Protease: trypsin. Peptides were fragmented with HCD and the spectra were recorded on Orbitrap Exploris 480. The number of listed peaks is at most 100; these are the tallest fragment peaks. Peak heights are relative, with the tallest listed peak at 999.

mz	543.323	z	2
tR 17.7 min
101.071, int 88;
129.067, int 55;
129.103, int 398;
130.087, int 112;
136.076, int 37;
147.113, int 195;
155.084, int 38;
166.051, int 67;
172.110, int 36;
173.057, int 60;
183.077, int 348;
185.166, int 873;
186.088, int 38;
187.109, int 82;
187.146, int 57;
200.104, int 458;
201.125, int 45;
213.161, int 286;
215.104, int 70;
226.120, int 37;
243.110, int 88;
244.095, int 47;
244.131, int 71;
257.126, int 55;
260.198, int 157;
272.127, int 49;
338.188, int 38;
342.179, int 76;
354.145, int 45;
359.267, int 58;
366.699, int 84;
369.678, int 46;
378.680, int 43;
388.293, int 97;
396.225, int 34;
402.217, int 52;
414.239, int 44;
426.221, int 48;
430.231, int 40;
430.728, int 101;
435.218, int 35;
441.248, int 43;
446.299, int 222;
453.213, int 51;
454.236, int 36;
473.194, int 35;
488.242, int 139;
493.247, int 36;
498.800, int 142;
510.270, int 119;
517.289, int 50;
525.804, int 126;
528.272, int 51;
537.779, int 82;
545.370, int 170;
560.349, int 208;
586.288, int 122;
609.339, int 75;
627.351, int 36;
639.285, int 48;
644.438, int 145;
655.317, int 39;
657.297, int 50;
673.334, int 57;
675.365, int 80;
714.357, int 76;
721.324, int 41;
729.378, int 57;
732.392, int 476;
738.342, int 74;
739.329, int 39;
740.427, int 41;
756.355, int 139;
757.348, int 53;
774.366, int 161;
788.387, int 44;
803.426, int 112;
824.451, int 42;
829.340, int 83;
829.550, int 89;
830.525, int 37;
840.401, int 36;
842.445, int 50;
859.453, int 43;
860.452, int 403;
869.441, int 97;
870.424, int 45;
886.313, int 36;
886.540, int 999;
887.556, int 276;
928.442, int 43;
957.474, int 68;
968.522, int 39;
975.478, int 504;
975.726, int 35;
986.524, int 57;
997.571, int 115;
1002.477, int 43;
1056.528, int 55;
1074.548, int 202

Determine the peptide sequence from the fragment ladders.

For the precursor at m/z 543.323 in charge state 2+, the neutral mass is 1084.631 Da.

Take water plus a proton (19.018) as the start and read the y series from the C-terminus:
y1 147.113: +128.095 = K
y2 260.198: +113.085 = L/I
y3 359.267: +99.069 = V
y4 446.299: +87.032 = S
y5 545.370: +99.071 = V
y6 644.438: +99.068 = V
y ion 886.540: +242.102 = a mass that would fit N + Q
MH+ - last y ion: 199.10 = a mass that would fit A + Q

The b series is read from the N-terminus and starts from a proton (1.007):
b2 200.104: +199.097 = a mass that would fit A + Q
b3 257.126: +57.022 = G

b 257.126 plus y 644.438 differs from the neutral mass plus two protons by 185.08 = a mass that would fit A + N, or G + Q

Combined: [gap 199.097]G[gap 185.08]VVSVLK. These steps give only the mass of each gap. L = Leu or Ile.

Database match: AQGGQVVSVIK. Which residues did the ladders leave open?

- AQ: calculated 199.096, observed 199.097
- GQ: calculated 185.080, observed 185.08
Whole peptide: calculated 1084.624 Da, measured 1084.631.

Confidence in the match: 99%
Fragment matches: 886.54 y9, 200.10 b2, 129.10 y1-H2O, 183.08 b2-NH3, 446.30 y4, 147.11 y1, 545.37 y5, 260.20 y2, 644.44 y6, 498.80 y10-H2O^2+, 997.57 y10-NH3, 130.09 y1-NH3, 243.11 internal-QGG, 101.07 immonium Q, 342.18 internal-GGQV, 359.27 y3, 257.13 b3, 414.24 internal-QVVS, 172.11 a2
Apparently also in the isolation window: VIVDKENSTIVDGAGDGDKIK, charge 4, m/z 544.04; its peaks: 213.16 b2, 388.29 y3, 732.39 y7, 803.43 y8, 860.45 y9, 975.48 y10, 986.52 b9, 1074.55 y11